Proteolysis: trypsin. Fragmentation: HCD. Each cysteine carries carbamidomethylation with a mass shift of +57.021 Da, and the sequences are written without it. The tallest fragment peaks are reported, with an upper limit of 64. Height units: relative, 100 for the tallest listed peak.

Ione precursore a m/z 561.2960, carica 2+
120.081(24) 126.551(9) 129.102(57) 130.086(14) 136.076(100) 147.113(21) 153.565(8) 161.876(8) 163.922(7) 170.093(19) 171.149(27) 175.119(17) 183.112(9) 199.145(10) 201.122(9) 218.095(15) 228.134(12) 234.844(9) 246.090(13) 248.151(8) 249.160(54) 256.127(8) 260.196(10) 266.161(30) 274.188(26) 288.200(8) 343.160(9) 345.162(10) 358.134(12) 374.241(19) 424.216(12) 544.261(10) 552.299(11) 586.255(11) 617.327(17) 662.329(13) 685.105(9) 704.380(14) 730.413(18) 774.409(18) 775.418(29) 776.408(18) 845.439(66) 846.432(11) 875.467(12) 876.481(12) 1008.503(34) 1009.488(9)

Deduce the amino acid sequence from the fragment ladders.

The precursor, m/z 561.2960 with charge state 2+, has neutral mass 1120.577 Da.

The y series is read from the C-terminus and starts from water plus a proton (19.018):
y1 147.113: +128.095 = K
y2 260.196: +113.083 = L/I
y3 374.241: +114.045 = N
y5 617.327: +243.086 = maybe D + Q, or E + N, or G + W; order not shown
y6 730.413: +113.086 = L/I
y7 845.439: +115.026 = D
y8 1008.503: +163.064 = Y
Going from the last y ion to the whole peptide (MH+): 113.08 = L/I

Reading, N- to C-terminus: LYDL(243.086 Da)NLK (unresolved stretches are given as masses). Read L as L or I.

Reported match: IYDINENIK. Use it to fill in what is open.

243.086 = NE (calculated 243.086)
Total: 1120.576 Da calculated, 1120.577 Da from the precursor.

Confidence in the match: very strong
Peak annotations: 136.08 is imm Y, 845.44 is y7, 129.10 is y1-H2O, 249.16 is a2, 1008.50 is y8, 147.11 is y1, 374.24 is y3, 730.41 is y6, 617.33 is y5, 130.09 is y1-NH3, 358.13 is int NEN, 228.13 is int IN, 260.20 is y2, 343.16 is int DIN